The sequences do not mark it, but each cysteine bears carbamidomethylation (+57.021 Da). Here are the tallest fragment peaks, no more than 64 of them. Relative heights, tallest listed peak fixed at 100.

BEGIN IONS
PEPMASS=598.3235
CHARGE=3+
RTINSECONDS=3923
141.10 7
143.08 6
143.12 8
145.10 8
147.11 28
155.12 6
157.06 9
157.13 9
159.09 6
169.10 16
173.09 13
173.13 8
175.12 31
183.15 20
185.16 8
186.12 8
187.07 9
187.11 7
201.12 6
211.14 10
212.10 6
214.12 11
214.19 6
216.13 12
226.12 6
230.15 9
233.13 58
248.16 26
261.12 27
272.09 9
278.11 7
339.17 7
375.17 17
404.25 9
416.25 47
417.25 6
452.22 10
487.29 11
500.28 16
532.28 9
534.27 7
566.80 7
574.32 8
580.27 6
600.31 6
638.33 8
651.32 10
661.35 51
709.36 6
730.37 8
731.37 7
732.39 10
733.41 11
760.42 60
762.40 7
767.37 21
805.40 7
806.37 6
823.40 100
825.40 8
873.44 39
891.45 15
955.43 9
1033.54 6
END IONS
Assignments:
- 147.11: y1
- 248.16: y2
- 416.25: y4
- 487.29: y5
- 574.32: y6
- 661.35: y7
- 760.42: y8
- 762.40: y15^2
- 173.09: b2
- 638.33: b6
- 709.36: b7
- 823.40: b8
- 1033.54: b10
- 566.80: b11^2
- 230.15: y2-H2O
- 805.40: b8-H2O
- 806.37: b8-NH3
- 452.22: b9-NH3^2
- 145.10: a2
- 141.10: internal AP-CO
- 169.10: internal AP
- 183.15: internal PL-CO
- 187.07: internal DA
- 187.11: internal VS
- 211.14: internal PL
- 212.10: internal NP
- 651.32: internal PRPDAN
Ranked matches:
1. ATPRPDANPLVSSAPATK [very strong]
Elemental formula: C77H129N23O26
Matched intensity: 53%
Backbone bonds with an ion: 12 of 17
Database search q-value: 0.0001
Measured neutral mass: 1791.949 Da

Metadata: The analysed material came from Rattus norvegicus. Sample conditions: strain: Sprague-Dawley; material: liver; treatment: disulfiram; dose: 100 mg/kg body weight; medium: standard diet; time: 12 weeks. For digestion, trypsin was used. Measured on Q Exactive (HCD).